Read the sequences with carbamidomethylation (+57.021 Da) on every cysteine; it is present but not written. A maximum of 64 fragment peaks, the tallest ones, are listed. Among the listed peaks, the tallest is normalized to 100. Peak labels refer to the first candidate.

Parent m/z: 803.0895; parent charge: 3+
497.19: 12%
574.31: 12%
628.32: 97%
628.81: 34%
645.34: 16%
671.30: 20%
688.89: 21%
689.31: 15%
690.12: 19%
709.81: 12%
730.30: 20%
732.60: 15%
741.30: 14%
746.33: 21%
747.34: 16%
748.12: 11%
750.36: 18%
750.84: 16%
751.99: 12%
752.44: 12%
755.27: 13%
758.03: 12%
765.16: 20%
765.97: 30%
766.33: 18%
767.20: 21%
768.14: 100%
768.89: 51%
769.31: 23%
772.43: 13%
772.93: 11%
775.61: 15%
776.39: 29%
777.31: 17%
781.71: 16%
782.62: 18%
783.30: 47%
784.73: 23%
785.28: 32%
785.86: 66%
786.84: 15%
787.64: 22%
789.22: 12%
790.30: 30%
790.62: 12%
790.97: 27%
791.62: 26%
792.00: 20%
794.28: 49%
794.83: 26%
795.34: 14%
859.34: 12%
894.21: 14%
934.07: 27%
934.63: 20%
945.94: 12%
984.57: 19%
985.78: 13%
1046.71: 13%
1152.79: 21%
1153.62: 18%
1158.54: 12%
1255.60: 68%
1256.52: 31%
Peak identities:
y5+	671.30
y9+	1158.54
y10+ +P	1255.60
y10++	628.32
y16++	934.07
b11+	1152.79
b11+ 13C	1153.62
y10+ 13C	1256.52
First choice: VLQSLKDSPAIPDDEKYSFVR [high, 90%]
Chemical formula: C108H171N27O35; Precursor error: +1.5 ppm; Share of listed intensity explained: 19%; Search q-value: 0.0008; Observed mass: 2406.247 Da; Residues whose order the peaks leave open: V1-L5, K6-I11, D13-K16, Y17-R21

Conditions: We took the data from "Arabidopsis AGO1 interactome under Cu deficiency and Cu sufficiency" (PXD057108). Sample source (organism): Arabidopsis thaliana. The proteins had been digested by trypsin. Instrument: Orbitrap Fusion; fragmentation: CID. Fragment masses are of low resolution, good to about 0.5 m/z.